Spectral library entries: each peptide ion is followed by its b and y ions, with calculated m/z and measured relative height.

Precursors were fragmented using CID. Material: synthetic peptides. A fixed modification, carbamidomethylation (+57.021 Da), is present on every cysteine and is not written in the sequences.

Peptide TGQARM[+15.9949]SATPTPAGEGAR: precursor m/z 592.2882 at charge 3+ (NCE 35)
175.12 1 y1
245.12 1 y5++
246.16 1 y2
257.64 1 b5++
280.64 1 y6++
287.14 2 b3
303.18 4 y3
329.17 58 y7++
358.17 1 b4
374.67 1 b7++
379.69 3 y8++
410.19 11 b8++
428.22 96 y9++
432.22 2 y4
460.72 47 b9++
478.74 35 y10++
489.24 15 y5
509.24 3 b10++
514.26 2 y11++
514.27 2 b5
557.78 1 y12++
559.77 42 b11++
560.28 67 y6
608.29 1 b12++
631.30 1 y13++
643.81 7 b13++
657.33 100 y7
661.31 2 b6
672.32 2 b14++
709.35 3 y14++
736.84 6 b15++
744.86 6 y15++
748.34 2 b7
758.38 14 y8
765.35 1 b16++
808.89 1 y16++
819.38 21 b8
837.40 13 y17++
855.43 77 y9
920.43 90 b9
956.48 11 y10
1017.48 1 b10
1027.52 1 y11
1114.55 1 y12
1118.53 8 b11

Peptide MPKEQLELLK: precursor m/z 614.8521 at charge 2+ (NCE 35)
229.10 2 b2
260.20 3 y2
308.21 1 y5++
357.20 4 b3
364.19 1 b6++
372.24 1 y6++
373.28 6 y3
428.72 1 b7++
485.26 2 b8++
486.24 4 b4
500.81 100 y8++
502.32 5 y4
541.80 2 b9++
549.33 61 y9++
615.41 1 y5
727.38 4 b6
743.47 10 y6
856.42 6 b7
872.51 27 y7
969.51 7 b8
1000.60 14 y8
1082.59 10 b9
1097.66 9 y9

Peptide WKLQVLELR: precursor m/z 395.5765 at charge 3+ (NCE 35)
144.61 1 y2++
158.09 8 b2++
175.12 3 y1
209.13 1 y3++
214.64 1 b3++
265.67 32 y4++
278.67 4 b4++
288.20 36 y2
315.18 9 b2
315.20 9 y5++
328.20 25 b5++
379.23 1 y6++
384.74 39 b6++
417.25 100 y3
428.27 2 b3
435.77 7 y7++
449.26 8 b7++
499.82 58 y8++
505.81 18 b8++
530.33 69 y4
556.32 11 b4
629.40 11 y5
655.39 18 b5
757.46 1 y6
768.48 1 b6
870.54 1 y7
897.52 1 b7